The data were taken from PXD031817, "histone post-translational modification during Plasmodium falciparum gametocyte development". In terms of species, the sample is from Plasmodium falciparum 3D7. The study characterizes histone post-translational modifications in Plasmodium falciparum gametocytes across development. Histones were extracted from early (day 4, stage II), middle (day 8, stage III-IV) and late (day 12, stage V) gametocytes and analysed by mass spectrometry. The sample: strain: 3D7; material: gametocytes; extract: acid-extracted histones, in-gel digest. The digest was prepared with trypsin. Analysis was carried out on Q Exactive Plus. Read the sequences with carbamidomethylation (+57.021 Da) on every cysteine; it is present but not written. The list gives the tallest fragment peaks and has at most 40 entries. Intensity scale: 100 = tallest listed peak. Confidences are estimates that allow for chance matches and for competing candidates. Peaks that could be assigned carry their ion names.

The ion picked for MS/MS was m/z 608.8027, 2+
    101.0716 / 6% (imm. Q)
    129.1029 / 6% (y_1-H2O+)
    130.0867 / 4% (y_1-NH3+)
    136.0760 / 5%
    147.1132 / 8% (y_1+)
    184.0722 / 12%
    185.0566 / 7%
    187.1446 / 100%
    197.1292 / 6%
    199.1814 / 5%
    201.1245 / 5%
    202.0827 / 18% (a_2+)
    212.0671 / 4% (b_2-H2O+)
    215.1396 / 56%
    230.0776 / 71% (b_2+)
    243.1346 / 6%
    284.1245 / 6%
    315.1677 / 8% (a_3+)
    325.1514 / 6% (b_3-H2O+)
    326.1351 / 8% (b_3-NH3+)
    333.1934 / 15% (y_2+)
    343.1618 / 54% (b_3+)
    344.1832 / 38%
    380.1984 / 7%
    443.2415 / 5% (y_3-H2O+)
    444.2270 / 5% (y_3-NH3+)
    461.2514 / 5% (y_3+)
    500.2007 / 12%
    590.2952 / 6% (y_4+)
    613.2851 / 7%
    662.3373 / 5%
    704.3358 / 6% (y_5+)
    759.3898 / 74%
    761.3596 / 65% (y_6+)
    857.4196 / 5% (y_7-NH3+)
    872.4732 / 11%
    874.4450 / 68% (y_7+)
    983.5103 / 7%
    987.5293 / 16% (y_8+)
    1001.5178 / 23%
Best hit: NDILGNEQWK
Certainty: confident, 99%
PTMs: none
Chemical formula: C53H81N15O18
Theoretical neutral mass: 1215.5884 Da
Precursor mass error: +2.0 ppm
Explained intensity: 50%
Backbone bonds with an ion: 8 of 9
Source protein: Alkaline phosphatase, putative (PF3D7_0912400, Q8I328)
Probable co-eluting peptide: TIEIPSGEEIK/2 at m/z 608.33, with b_2+ 215.1396, b_3+ 344.1832, y_6+ 662.3373, y_7+ 759.3898, y_8+ 872.4732, y_9+ 1001.5178